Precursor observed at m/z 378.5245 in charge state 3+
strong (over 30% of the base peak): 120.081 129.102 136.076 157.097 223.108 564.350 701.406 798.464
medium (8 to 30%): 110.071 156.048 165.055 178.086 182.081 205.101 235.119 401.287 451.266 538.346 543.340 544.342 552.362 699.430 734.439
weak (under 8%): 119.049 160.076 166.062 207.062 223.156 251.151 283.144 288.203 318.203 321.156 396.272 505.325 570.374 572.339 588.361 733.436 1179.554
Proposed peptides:
* TMCPHILRY - high
Modifications: none | Molecular formula: C50H80N14O12S2 | Matched intensity: 47% | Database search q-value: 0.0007 | Species: Homo sapiens
Fragment assignments: 182.081 -> y1; 451.266 -> y3; 564.350 -> y4; 701.406 -> y5; 798.464 -> y6; 321.156 -> y2-17; 205.101 -> a2; 223.156 -> int. HI-28; 235.119 -> int. PH; 251.151 -> int. HI; 110.071 -> immonium H; 136.076 -> immonium Y

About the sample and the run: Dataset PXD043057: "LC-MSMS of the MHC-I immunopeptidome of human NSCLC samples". Sample origin: Homo sapiens. Sample conditions: material: lung tumor tissue; clinical group: non-small cell lung carcinoma; extract: MHC class I immunoprecipitation (W6/32), eluted peptides. The peptides were analyzed without enzymatic digestion. The instrument in this experiment was orbitrap.